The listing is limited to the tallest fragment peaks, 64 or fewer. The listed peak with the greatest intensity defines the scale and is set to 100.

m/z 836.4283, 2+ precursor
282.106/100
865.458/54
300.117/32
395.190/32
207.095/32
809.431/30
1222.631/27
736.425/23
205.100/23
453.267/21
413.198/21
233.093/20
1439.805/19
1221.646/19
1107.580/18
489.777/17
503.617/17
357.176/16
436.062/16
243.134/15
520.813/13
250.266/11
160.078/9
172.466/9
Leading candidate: DPSLPLLELQDIMTS [high]
Calculated mass: 1670.8437 Da | Precursor error: -1.0 ppm | Intensity explained: 69% | Taxon: Homo sapiens | Neutral mass: 1670.842 Da | Order not fixed by the main ion series: D1-S3, P5-L7, L9-D11, I12-M13, T14-S15
Peak annotations: 205.100 int(MT-CO) | 207.095 y2 | 233.093 int(MT) | 243.134 int(LE) | 282.106 b3-H2O | 300.117 b3 | 357.176 int(LQD) | 395.190 b4-H2O | 413.198 b4 | 453.267 int(PLLE) | 736.425 b7 | 865.458 b8 | 1221.646 b11

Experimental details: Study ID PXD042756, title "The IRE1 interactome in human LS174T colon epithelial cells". The sample was taken from Homo sapiens. Sample conditions: strain: LS174T; material: colon epithelial cell line. Protein cleavage by trypsin. The mass spectrometer was Q Exactive. These are deconvoluted peaks, so an ion of higher charge, the precursor included, can appear at its 1+ m/z.